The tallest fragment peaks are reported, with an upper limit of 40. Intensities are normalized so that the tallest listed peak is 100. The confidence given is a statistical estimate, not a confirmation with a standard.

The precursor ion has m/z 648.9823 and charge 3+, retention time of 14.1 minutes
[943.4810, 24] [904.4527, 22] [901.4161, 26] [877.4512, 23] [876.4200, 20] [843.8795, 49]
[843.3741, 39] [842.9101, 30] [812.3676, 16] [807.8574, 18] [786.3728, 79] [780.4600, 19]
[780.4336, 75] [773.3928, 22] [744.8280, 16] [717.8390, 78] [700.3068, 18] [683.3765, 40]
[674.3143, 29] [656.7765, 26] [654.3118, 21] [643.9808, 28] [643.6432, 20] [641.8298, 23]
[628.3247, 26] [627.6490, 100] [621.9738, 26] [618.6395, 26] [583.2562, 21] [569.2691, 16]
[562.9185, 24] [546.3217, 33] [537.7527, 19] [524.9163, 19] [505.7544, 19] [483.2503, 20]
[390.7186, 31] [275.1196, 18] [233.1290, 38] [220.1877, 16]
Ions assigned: 233.1290 [a_2+] | 390.7186 [y_7++] | 546.3217 [y_5+] | 583.2562 [b_9++] | 627.6490 [prec-CH4SO+++] | 683.3765 [y_6+] | 700.3068 [b_11++] | 717.8390 [y_12++] | 780.4336 [y_7+] | 786.3728 [y_13++] | 807.8574 [b_13++] | 842.9101 [y_14++] | 843.3741 [b_14++] | 843.8795 [b_14++ iso1]
Assignment: M[Oxidation]IIHHLDEC[Carbamidomethyl]PHSQALK (confidence 0.99)
Modifications: oxidation on M1 and carbamidomethylation on C9
Molecular formula: C83H133N25O25S2
Calculated monoisotopic mass: 1943.9346 Da
Mass error: -4.9 ppm
Explained intensity: 54%
Backbone bonds with an ion: 8 of 15
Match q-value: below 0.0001
Protein match: Anterior gradient protein 2 homolog (AGR2, O95994)
Protein's organism: Homo sapiens
Measured neutral mass: 1943.925 Da
Order not shown by the fragments: M1-I2, H5-C9, S12-Q13, L15-K16

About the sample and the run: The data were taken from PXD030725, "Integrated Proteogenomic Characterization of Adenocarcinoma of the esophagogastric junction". Taxon: Homo sapiens. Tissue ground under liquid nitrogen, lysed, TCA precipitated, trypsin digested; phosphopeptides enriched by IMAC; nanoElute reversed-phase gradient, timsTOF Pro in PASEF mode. Sample conditions: material: esophagogastric junction tissue. Proteolysis: trypsin.